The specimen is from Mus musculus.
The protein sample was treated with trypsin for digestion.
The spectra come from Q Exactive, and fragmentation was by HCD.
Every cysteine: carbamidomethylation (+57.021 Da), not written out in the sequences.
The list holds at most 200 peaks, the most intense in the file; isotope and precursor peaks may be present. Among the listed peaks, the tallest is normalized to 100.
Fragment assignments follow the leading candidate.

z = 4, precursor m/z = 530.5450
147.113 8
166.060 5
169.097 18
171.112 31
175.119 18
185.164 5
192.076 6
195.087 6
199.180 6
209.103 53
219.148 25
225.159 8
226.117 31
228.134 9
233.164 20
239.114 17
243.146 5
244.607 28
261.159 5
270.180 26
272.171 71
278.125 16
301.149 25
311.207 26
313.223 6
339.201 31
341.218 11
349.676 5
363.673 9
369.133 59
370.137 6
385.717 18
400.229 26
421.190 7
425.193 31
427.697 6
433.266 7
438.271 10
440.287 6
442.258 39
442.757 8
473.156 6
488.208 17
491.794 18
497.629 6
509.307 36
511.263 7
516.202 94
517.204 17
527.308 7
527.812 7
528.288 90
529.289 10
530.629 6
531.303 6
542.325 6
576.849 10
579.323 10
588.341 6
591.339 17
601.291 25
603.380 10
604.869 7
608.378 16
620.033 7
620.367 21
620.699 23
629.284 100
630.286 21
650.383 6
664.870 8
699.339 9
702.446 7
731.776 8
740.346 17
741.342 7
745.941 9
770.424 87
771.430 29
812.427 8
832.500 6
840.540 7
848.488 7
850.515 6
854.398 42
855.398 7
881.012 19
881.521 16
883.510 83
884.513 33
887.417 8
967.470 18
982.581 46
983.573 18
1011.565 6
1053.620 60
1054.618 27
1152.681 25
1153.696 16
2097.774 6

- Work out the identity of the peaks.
  175.119 -> y1 +R, 272.171 -> y2 +P, 400.229 -> y3 +Q, 528.288 -> y4 +Q, 770.424 -> y5 +K(gg), 385.717 -> y5^2, 883.510 -> y6 +L, 442.258 -> y6^2, 982.581 -> y7 +V, 491.794 -> y7^2, 1053.620 -> y8 +A, 527.308 -> y8^2, 1152.681 -> y9 +V, 576.849 -> y9^2, 745.941 -> y13^2, 497.629 -> y13^3, 209.103 -> b2 +AH, 369.133 -> b3 +C, 516.202 -> b4 +F, 629.284 -> b5 +L, 363.673 -> b6^2 +P, 854.398 -> b8 +AG, 427.697 -> b8^2, 511.263 -> y4-NH3, 488.208 -> a4, 601.291 -> a5, 169.097 -> int PA, 171.112 -> int GI, 226.117 -> int QP, 233.164 -> int FL-CO, 261.159 -> int FL, 270.180 -> int GIV, 339.201 -> int LPAG, 341.218 -> int AGIV, 421.190 -> int CFL, 438.271 -> int PAGIV, 509.307 -> int PAGIVA, 370.137 -> b3 13C, 442.757 -> y6^2 13C, 517.204 -> b4 13C, 527.812 -> y8^2 13C, 529.289 -> y4 13C, 630.286 -> b5 13C, 771.430 -> y5 13C, 855.398 -> b8 13C, 884.513 -> y6 13C, 1054.618 -> y8 13C

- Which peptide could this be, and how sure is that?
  {"AHCFLPAGIVAVLK(gg)QQPR": 0.99}

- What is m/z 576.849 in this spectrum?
  m/z 576.849: y9^2, the last 9 residues (VAVLKQQPR), charge 2+.